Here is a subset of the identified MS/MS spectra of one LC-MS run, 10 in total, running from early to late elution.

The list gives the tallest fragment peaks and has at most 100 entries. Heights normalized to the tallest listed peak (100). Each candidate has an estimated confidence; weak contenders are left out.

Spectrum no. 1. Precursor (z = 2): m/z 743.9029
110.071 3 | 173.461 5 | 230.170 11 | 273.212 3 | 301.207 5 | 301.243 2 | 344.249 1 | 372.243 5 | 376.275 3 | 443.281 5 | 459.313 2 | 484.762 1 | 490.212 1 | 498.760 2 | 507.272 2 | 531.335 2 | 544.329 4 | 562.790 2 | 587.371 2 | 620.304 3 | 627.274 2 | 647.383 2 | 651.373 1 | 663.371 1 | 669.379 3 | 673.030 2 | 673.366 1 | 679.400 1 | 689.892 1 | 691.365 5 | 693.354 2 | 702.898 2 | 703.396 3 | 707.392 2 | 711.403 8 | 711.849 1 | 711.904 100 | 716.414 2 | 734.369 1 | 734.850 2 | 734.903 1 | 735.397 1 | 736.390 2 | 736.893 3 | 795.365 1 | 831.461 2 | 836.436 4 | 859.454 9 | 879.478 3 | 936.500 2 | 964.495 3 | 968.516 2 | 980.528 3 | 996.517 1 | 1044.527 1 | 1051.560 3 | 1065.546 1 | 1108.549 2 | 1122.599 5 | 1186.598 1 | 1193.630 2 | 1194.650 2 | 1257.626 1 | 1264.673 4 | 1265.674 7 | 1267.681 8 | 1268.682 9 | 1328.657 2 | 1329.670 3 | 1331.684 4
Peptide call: [TMT6plex]-AAATYEQM[Oxidation]K[TMT6plex]
Confidence in the match: probable, 90%
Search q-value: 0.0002 | Taxon: Homo sapiens
Labelled peaks: 230.170 [cleaved tag] | 273.212 [a1+] | 301.207 [b1+] | 344.249 [a2+] | 372.243 [b2+] | 376.275 [y1+] | 443.281 [b3+] | 459.313 [y2-CH4SO+] | 544.329 [b4+] | 587.371 [y3-CH4SO+] | 651.373 [y3+] | 679.400 [a5+] | 707.392 [b5+] | 711.904 [prec-CH4SO++] | 716.414 [y4-CH4SO+] | 734.903 [prec-H2O++] | 836.436 [b6+] | 879.478 [y5-CH4SO+] | 936.500 [a7+] | 964.495 [b7+] | 980.528 [y6-CH4SO+] | 1044.527 [y6+] | 1051.560 [y7-CH4SO+] | 1122.599 [y8-CH4SO+] | 1186.598 [y8+]

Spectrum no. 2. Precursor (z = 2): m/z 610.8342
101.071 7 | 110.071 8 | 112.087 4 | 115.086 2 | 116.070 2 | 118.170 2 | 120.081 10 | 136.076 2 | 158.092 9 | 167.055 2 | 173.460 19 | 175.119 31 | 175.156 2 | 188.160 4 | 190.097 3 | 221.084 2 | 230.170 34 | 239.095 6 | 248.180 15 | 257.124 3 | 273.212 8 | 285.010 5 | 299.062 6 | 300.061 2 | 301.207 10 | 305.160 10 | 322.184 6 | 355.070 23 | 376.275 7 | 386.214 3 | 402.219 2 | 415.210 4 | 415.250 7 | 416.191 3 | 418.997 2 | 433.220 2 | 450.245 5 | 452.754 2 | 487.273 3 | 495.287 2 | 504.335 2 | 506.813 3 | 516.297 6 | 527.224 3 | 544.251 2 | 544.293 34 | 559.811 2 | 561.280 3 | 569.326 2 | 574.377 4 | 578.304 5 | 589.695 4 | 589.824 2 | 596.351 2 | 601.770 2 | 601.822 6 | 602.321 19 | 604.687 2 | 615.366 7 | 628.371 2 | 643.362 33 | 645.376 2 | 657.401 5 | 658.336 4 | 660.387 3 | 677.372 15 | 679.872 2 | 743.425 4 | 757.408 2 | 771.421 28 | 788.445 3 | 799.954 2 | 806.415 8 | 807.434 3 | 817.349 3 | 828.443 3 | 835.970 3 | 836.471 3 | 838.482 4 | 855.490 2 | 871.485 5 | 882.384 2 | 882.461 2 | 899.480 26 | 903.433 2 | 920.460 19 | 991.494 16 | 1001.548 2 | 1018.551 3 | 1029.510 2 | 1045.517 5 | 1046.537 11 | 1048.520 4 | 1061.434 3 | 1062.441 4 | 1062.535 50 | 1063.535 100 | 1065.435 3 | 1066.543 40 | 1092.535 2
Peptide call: [TMT6plex]-ANEVQQFR
Confidence in the match: confident, 99%
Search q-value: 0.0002 | Taxon: Homo sapiens
Labelled peaks: 101.071 [Imm-Q] | 112.087 [Imm-R-NH3] | 120.081 [Imm-F] | 158.092 [y1-NH3+] | 175.119 [y1+] | 230.170 [cleaved tag] | 273.212 [a1+] | 301.207 [b1+] | 305.160 [y2-NH3+] | 322.184 [y2+] | 415.250 [b2+] | 433.220 [y3-NH3+] | 450.245 [y3+] | 516.297 [a3+] | 544.293 [b3+] | 561.280 [y4-NH3+] | 578.304 [y4+] | 601.822 [prec-H2O++] | 602.321 [prec-NH3++] | 615.366 [a4+] | 643.362 [b4+] | 677.372 [y5+] | 743.425 [a5+] | 771.421 [b5+] | 806.415 [y6+] | 871.485 [a6+] | 899.480 [b6+] | 903.433 [y7-NH3+] | 920.460 [y7+] | 1018.551 [a7+] | 1029.510 [b7-NH3+] | 1046.537 [b7+]

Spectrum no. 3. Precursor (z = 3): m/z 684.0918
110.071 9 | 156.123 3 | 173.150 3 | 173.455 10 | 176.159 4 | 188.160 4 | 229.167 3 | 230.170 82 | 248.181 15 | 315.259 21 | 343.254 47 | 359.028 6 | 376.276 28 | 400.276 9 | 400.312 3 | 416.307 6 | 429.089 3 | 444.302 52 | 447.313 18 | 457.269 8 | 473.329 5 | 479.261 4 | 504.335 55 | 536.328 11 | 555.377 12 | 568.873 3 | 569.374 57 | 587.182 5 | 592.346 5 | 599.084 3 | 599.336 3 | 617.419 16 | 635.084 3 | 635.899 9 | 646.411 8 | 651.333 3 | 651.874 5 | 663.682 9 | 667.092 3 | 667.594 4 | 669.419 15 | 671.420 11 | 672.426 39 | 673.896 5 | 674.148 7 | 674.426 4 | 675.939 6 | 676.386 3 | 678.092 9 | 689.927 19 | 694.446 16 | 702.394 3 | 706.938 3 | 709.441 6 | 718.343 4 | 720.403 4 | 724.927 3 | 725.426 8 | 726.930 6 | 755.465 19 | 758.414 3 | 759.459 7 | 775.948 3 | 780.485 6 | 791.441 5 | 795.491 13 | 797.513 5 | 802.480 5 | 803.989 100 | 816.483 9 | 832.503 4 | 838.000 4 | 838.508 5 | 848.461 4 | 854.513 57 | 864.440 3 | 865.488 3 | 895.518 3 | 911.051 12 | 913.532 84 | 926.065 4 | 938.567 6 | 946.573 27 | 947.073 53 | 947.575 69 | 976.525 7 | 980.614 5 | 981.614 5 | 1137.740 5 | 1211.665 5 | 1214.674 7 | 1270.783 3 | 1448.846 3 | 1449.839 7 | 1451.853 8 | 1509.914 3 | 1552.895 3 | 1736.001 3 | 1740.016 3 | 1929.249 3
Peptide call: [TMT6plex]-ITPPAAK[TMT6plex]PGSPQAK[TMT6plex]
Confidence in the match: confident, 99%
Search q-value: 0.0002 | Taxon: Homo sapiens
Labelled peaks: 230.170 [cleaved tag] | 315.259 [a1+] | 343.254 [b1+] | 376.276 [y1+] | 416.307 [a2+] | 444.302 [b2+] | 447.313 [y2+] | 457.269 [y7++] | 536.328 [y12+++] | 569.374 [b7++] | 635.899 [y8++] | 646.411 [b9++] | 671.420 [y9++] | 672.426 [y4+] | 678.092 [prec-H2O+++] | 689.927 [b10++] | 694.446 [int PPAAK[TMT6plex]] | 706.938 [y10++] | 709.441 [b5+] | 755.465 [y11++] | 759.459 [y5+] | 780.485 [b6+] | 802.480 [b12++] | 803.989 [y12++] | 816.483 [y6+] | 838.000 [b13++] | 838.508 [b13++ M+1] | 854.513 [y13++] | 895.518 [y7-H2O+] | 913.532 [y7+] | 1137.740 [b7+] | 1270.783 [y8+] | 1509.914 [y11+]

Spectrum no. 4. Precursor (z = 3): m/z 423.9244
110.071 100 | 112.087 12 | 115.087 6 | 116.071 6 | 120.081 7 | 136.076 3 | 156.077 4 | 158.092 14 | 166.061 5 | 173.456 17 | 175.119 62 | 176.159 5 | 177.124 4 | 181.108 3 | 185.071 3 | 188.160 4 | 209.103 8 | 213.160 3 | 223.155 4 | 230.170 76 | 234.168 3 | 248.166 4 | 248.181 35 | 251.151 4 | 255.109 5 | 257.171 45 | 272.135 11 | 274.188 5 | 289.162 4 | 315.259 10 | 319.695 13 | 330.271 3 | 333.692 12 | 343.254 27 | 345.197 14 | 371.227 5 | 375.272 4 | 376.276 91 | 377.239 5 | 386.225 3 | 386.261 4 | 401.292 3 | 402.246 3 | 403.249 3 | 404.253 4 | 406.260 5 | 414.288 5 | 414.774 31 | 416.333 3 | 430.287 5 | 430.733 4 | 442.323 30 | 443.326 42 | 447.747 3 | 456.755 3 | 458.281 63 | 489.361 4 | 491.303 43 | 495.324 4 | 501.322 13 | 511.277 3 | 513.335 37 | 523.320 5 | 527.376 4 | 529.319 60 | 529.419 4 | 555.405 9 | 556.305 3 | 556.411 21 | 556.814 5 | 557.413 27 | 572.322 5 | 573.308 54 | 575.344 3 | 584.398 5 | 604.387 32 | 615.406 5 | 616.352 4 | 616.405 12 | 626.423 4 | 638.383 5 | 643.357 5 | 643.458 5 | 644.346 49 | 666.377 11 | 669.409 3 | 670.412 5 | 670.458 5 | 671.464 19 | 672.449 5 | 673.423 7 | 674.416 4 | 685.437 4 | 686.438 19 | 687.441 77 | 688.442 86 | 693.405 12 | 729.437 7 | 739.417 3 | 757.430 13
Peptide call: [TMT6plex]-ALDDLHK[TMT6plex]
Confidence in the match: probable, 95%
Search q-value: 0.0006 | Taxon: Homo sapiens
Labelled peaks: 110.071 [Imm-H] | 230.170 [cleaved tag] | 257.171 [y2++] | 371.227 [y4++] | 376.276 [y1+] | 414.288 [b2+] | 447.747 [b6++] | 495.324 [y2-H2O+] | 501.322 [a3+] | 513.335 [y2+] | 529.319 [b3+] | 616.352 [a4+] | 626.423 [y3+] | 644.346 [b4+] | 729.437 [a5+] | 739.417 [b5-H2O+] | 757.430 [b5+]

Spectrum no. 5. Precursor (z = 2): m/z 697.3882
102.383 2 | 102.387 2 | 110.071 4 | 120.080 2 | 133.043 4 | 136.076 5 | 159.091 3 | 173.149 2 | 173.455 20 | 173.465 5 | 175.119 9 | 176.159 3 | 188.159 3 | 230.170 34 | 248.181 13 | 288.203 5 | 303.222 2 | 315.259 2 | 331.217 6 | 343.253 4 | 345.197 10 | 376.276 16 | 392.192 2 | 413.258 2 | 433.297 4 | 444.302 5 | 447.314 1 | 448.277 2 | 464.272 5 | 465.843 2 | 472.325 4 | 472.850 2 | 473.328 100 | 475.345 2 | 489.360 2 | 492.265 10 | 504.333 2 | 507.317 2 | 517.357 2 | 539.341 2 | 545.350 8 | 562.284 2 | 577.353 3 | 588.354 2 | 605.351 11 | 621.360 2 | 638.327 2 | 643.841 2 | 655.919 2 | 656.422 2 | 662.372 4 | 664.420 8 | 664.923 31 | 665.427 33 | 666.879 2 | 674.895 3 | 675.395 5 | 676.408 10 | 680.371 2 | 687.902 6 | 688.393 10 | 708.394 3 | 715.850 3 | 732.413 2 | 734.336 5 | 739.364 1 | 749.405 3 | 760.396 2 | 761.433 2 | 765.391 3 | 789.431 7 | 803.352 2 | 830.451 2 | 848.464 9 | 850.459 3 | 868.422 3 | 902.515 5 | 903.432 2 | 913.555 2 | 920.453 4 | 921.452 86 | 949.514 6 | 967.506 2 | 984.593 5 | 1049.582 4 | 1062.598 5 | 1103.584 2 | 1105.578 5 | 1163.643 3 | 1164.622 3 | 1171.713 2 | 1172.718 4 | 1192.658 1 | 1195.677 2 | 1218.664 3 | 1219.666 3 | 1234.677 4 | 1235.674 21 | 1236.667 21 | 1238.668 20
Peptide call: [TMT6plex]-DFLGSGDPK[TMT6plex]
Confidence in the match: confident, 99%
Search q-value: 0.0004 | Taxon: Homo sapiens
Labelled peaks: 120.080 [Imm-F] | 230.170 [cleaved tag] | 345.197 [b1+] | 376.276 [y1+] | 464.272 [a2+] | 473.328 [y2+] | 492.265 [b2+] | 577.353 [a3+] | 588.354 [y3+] | 605.351 [b3+] | 662.372 [b4+] | 732.413 [y5+] | 749.405 [b5+] | 789.431 [y6+] | 902.515 [y7+] | 921.452 [b7+] | 1049.582 [y8+]
Apparently also in the isolation window: [TMT6plex]-TLTPISAAYAR, 2+, precursor 696.91. Ions: 175.119 [y1+] | 444.302 [b2+] | 545.350 [b3+] | 638.327 [y6+] | 848.464 [y8+] | 913.555 [b7+] | 949.514 [y9+] | 984.593 [b8+] | 1062.598 [y10+]

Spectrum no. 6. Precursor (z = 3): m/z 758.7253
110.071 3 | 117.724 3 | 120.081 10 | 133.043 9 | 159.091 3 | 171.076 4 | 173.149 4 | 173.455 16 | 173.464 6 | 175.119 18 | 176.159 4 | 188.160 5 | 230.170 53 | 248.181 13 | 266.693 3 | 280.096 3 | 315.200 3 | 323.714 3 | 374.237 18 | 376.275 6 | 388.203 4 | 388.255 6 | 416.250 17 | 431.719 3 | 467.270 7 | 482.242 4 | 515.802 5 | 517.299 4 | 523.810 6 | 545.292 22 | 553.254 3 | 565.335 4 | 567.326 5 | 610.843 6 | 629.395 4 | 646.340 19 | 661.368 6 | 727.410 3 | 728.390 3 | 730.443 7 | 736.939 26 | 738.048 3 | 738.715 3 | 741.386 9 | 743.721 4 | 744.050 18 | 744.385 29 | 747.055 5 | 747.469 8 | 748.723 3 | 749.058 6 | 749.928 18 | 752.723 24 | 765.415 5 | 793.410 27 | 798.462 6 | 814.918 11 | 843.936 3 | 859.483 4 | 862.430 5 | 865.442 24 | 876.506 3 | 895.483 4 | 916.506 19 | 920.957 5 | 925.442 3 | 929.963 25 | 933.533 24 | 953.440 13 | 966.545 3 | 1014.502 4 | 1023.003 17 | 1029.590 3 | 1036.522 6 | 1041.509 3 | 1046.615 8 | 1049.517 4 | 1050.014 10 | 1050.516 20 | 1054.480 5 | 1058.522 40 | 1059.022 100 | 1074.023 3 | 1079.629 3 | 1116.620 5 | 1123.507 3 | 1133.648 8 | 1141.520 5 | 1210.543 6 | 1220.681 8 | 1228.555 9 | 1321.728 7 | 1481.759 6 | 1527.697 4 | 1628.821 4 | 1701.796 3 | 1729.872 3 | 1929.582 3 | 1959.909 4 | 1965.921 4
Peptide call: [TMT6plex]-WETFC[Carbamidomethyl]TSSLGETNK[TMT6plex]R
Confidence in the match: confident, 99%
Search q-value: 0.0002 | Taxon: Homo sapiens
Labelled peaks: 120.081 [Imm-F] | 133.043 [Imm-C(cam)] | 159.091 [Imm-W] | 175.119 [y1+] | 230.170 [cleaved tag] | 266.693 [y2++] | 315.200 [y3-NH3++] | 323.714 [y3++] | 374.237 [y4++] | 388.255 [a1+] | 416.250 [b1+] | 467.270 [y6++] | 517.299 [a2+] | 523.810 [y7++] | 545.292 [b2+] | 567.326 [y8++] | 610.843 [y9++] | 629.395 [y3-NH3+] | 646.340 [b3+] | 661.368 [y10++] | 730.443 [y4-NH3+] | 741.386 [y11++] | 747.469 [y4+] | 752.723 [prec-H2O+++] | 765.415 [a4+] | 793.410 [b4+] | 814.918 [y12++] | 859.483 [y5-NH3+] | 865.442 [y13++] | 876.506 [y5+] | 916.506 [y6-NH3+] | 920.957 [y14-H2O++] | 925.442 [a5+] | 929.963 [y14++] | 933.533 [y6+] | 953.440 [b5+] | 1029.590 [y7-NH3+] | 1046.615 [y7+] | 1054.480 [b6+] | 1116.620 [y8-NH3+] | 1123.507 [b7-H2O+] | 1133.648 [y8+] | 1141.520 [b7+] | 1210.543 [b8-H2O+] | 1220.681 [y9+] | 1228.555 [b8+] | 1321.728 [y10+] | 1481.759 [y11+] | 1527.697 [b11+] | 1628.821 [y12+] | 1729.872 [y13+]

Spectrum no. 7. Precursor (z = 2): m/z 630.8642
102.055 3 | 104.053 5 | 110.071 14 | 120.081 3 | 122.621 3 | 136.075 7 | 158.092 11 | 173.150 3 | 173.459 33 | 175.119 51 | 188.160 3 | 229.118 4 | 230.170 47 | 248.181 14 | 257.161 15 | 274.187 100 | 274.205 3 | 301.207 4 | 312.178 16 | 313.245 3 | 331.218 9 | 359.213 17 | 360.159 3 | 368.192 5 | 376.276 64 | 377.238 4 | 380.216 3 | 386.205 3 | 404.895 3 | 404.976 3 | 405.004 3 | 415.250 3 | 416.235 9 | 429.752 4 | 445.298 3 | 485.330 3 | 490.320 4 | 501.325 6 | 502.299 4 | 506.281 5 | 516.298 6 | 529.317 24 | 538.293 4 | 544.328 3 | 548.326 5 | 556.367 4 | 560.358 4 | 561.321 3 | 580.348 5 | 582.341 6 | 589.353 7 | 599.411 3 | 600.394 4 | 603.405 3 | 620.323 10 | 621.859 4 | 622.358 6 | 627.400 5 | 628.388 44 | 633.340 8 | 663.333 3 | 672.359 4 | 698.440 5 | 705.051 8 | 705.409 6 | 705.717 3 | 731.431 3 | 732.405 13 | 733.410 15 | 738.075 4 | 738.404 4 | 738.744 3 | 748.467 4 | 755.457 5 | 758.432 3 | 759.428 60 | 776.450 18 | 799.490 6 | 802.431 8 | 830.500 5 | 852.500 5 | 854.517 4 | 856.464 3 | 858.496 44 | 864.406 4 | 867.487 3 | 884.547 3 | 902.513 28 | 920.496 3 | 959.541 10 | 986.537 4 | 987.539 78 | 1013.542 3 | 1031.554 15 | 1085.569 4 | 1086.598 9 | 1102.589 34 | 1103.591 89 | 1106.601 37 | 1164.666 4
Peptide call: [TMT6plex]-EGLVMVEVR
Confidence in the match: confident, 99%
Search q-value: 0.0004 | Taxon: Homo sapiens
Labelled peaks: 102.055 [Imm-E] | 104.053 [Imm-M] | 158.092 [y1-NH3+] | 175.119 [y1+] | 229.118 [int VE] | 230.170 [cleaved tag] | 257.161 [y2-NH3+] | 274.187 [y2+] | 331.218 [a1+] | 359.213 [b1+] | 360.159 [int MVE] | 386.205 [y3-NH3+] | 416.235 [b2+] | 501.325 [a3+] | 502.299 [y4+] | 529.317 [b3+] | 600.394 [a4+] | 621.859 [prec-H2O++] | 622.358 [prec-H2O++ M+1] | 628.388 [b4+] | 633.340 [y5+] | 731.431 [a5+] | 732.405 [y6+] | 759.428 [b5+] | 830.500 [a6+] | 858.496 [b6+] | 902.513 [y8+] | 959.541 [a7+] | 987.539 [b7+] | 1086.598 [b8+]

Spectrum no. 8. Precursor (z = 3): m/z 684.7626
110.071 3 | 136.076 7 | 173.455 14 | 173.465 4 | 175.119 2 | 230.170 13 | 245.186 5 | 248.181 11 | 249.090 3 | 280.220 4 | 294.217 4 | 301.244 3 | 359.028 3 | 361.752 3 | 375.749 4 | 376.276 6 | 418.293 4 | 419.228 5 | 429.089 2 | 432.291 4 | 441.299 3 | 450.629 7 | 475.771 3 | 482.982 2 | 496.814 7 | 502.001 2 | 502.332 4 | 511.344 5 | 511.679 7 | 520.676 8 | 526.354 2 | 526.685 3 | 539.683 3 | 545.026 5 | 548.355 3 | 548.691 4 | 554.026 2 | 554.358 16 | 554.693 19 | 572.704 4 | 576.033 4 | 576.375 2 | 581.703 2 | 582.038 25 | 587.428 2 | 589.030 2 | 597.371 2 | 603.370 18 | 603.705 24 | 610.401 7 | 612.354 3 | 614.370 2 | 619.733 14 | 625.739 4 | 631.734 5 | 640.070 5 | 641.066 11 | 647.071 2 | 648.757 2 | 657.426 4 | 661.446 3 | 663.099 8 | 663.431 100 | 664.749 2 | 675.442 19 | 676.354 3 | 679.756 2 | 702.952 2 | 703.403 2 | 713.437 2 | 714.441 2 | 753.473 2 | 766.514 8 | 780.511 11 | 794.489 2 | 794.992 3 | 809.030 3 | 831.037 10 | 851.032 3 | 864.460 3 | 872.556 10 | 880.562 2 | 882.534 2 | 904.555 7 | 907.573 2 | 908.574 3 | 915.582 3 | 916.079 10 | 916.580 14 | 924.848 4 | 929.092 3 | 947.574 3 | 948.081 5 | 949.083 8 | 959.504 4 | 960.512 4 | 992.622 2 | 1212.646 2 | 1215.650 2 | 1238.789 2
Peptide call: [TMT6plex]-K[TMT6plex]YLEK[TMT6plex]PITM[Oxidation]LL
Confidence in the match: probable, 90%
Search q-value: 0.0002 | Taxon: Homo sapiens
Labelled peaks: 136.076 [Imm-Y] | 230.170 [cleaved tag] | 245.186 [y2+] | 294.217 [b1++] | 375.749 [b2++] | 432.291 [b3++] | 496.814 [b4++] | 587.428 [b1+] | 663.431 [prec-CH4SO+++] | 675.442 [b5++] | 703.403 [y6+] | 780.511 [b7++] | 831.037 [b8++] | 904.555 [b9++] | 992.622 [b4+] | 1238.789 [y9-CH4SO+]

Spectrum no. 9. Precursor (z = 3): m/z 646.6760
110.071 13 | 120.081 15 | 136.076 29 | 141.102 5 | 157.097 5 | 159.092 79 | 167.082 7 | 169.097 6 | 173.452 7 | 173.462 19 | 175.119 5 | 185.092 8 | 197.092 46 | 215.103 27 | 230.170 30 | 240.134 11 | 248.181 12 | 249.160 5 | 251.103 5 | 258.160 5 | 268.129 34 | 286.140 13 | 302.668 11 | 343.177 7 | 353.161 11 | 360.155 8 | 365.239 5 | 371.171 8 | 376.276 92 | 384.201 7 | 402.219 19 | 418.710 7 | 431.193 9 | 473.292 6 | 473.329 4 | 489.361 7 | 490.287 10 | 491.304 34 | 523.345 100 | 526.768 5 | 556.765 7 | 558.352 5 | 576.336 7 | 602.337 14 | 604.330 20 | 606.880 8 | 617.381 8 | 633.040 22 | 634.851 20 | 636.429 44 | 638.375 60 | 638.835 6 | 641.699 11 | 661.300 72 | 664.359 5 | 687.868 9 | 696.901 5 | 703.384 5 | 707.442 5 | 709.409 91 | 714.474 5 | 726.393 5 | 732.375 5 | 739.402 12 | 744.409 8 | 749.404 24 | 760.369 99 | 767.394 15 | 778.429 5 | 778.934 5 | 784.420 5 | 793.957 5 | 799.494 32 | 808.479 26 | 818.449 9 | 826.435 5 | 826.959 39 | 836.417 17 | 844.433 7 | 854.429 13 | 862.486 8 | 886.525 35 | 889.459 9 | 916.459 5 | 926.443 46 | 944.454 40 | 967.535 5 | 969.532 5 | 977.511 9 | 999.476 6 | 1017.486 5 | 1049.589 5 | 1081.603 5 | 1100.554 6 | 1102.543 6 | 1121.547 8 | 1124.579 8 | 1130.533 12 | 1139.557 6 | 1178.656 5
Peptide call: [TMT6plex]-GDGSDVPSWVAFDK[TMT6plex]
Confidence in the match: probable, 90%
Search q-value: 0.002 | Taxon: Homo sapiens
Labelled peaks: 120.081 [Imm-F] | 157.097 [int PS-CO] | 159.092 [Imm-W] | 167.082 [int PS-H2O] | 185.092 [int PS] | 215.103 [int DV] | 230.170 [cleaved tag] | 353.161 [int PSW-H2O] | 371.171 [int PSW] | 376.276 [y1+] | 402.219 [b2+] | 473.292 [y2-H2O+] | 491.304 [y2+] | 638.375 [y3+] | 661.300 [b5+] | 687.868 [y10-H2O++] | 709.409 [y4+] | 732.375 [a6+] | 760.369 [b6+] | 808.479 [y5+] | 916.459 [a8+] | 926.443 [b8-H2O+] | 944.454 [b8+] | 1102.543 [a9+] | 1130.533 [b9+]

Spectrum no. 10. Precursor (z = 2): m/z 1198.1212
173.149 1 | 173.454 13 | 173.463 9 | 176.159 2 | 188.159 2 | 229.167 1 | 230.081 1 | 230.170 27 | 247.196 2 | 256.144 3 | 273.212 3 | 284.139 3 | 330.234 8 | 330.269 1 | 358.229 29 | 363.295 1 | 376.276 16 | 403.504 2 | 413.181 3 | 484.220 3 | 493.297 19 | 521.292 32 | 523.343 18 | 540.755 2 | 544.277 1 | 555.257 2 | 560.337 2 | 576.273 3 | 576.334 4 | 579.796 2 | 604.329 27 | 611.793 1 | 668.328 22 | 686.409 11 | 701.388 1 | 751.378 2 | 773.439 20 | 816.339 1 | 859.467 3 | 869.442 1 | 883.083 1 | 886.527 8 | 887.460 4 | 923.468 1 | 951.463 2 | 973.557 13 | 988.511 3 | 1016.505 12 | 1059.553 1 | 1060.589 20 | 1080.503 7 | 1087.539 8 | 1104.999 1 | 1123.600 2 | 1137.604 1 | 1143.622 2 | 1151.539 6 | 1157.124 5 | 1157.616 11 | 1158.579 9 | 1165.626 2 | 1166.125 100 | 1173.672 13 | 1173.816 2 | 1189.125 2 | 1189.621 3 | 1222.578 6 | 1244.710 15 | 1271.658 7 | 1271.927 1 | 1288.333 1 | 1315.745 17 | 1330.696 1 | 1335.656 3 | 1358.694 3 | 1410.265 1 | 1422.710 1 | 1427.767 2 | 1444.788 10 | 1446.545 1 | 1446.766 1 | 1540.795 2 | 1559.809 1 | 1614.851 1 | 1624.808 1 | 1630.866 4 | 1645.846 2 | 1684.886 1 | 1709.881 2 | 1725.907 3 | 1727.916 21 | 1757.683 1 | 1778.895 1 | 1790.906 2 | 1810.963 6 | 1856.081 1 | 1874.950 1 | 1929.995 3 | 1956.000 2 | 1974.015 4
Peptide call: [TMT6plex]-QYM[Oxidation]PWEAALSSLSYFK[TMT6plex]
Confidence in the match: confident, 99%
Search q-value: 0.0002 | Taxon: Homo sapiens
Labelled peaks: 230.170 [cleaved tag] | 256.144 [int PW-CO] | 284.139 [int PW] | 330.234 [a1+] | 358.229 [b1+] | 376.276 [y1+] | 413.181 [int PWE] | 484.220 [int PWEA] | 493.297 [a2+] | 521.292 [b2+] | 523.343 [y2+] | 555.257 [int PWEAA] | 604.329 [b3-CH4SO+] | 668.328 [b3+] | 686.409 [y3+] | 773.439 [y4+] | 886.527 [y5+] | 887.460 [b5-CH4SO+] | 923.468 [a5+] | 951.463 [b5+] | 973.557 [y6+] | 1016.505 [b6-CH4SO+] | 1060.589 [y7+] | 1080.503 [b6+] | 1087.539 [b7-CH4SO+] | 1151.539 [b7+] | 1158.579 [b8-CH4SO+] | 1166.125 [prec-CH4SO++] | 1173.672 [y8+] | 1189.125 [prec-H2O++] | 1189.621 [prec-NH3++] | 1222.578 [b8+] | 1244.710 [y9+] | 1271.658 [b9-CH4SO+] | 1315.745 [y10+] | 1335.656 [b9+] | 1358.694 [b10-CH4SO+] | 1427.767 [y11-NH3+] | 1444.788 [y11+] | 1630.866 [y12+] | 1645.846 [b13-CH4SO+] | 1727.916 [y13+] | 1810.963 [y14-CH4SO+] | 1874.950 [y14+] | 1974.015 [y15-CH4SO+]

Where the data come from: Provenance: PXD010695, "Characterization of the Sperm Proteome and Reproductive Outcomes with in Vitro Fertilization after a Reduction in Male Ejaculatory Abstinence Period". Species sampled: Homo sapiens. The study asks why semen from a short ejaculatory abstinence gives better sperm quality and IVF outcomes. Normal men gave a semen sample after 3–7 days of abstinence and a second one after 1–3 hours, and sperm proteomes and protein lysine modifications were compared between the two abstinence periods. Experimental condition: material: sperm from semen; clinical group: normal. Protein digestion was performed with trypsin. Spectra were recorded on Orbitrap Fusion using HCD fragmentation.